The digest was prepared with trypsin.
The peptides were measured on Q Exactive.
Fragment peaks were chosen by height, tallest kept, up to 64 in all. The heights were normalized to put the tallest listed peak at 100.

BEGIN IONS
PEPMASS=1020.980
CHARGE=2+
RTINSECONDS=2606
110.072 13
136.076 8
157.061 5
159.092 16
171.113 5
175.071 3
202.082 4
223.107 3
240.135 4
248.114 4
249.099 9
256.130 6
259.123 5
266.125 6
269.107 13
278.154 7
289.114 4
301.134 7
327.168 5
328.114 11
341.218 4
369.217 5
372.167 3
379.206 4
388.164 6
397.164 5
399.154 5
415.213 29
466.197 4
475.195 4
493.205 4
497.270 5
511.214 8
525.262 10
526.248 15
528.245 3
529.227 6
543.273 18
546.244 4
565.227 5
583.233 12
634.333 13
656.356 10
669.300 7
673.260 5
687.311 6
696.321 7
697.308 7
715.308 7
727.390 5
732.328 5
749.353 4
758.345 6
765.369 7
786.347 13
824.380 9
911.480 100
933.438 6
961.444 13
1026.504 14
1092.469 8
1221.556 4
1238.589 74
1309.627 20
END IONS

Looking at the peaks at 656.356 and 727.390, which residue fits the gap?
The distance between the peaks is 71.034, which fits the residue mass of alanine (A), 71.037.

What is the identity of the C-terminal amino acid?
K, that is, lysine.

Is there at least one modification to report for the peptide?
No modifications to list.

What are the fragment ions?
278.154 y_2 +MK | 415.213 y_3 +H | 543.273 y_4 +Q | 656.356 y_5 +I | 727.390 y_6 +A | 911.480 y_8 +PS | 1026.504 y_9 +D | 1238.589 y_11 +PD | 1309.627 y_12 +A | 171.113 b_2 +LG | 732.328 b_7 | 525.262 y_4-H2O | 526.248 y_4-NH3 | 1221.556 y_11-NH3 | 240.135 b_3-H2O | 327.168 b_4-H2O | 528.245 b_6-H2O | 529.227 b_6-NH3 | 715.308 b_7-NH3 | 786.347 b_8-NH3 | 157.061 internal SS-H2O | 175.071 internal SS | 202.082 internal SN | 256.130 internal PSA | 266.125 internal QH | 269.107 internal HM | 289.114 internal SSN | 328.114 internal PDD | 369.217 internal PSAI | 372.167 internal NWA | 388.164 internal SNW | 397.164 internal QHM | 399.154 internal APDD | 475.195 internal SSNW | 497.270 internal PSAIQ | 634.333 internal PSAIQH | 110.072 H immonium | 159.092 W immonium

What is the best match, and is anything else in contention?
LGSSSNWAPDDPSAIQHMK (99%)

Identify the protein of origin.
Major surface protein (HMPREF9195_00983, A0AA87NTL4, Treponema medium), residues 184 to 202.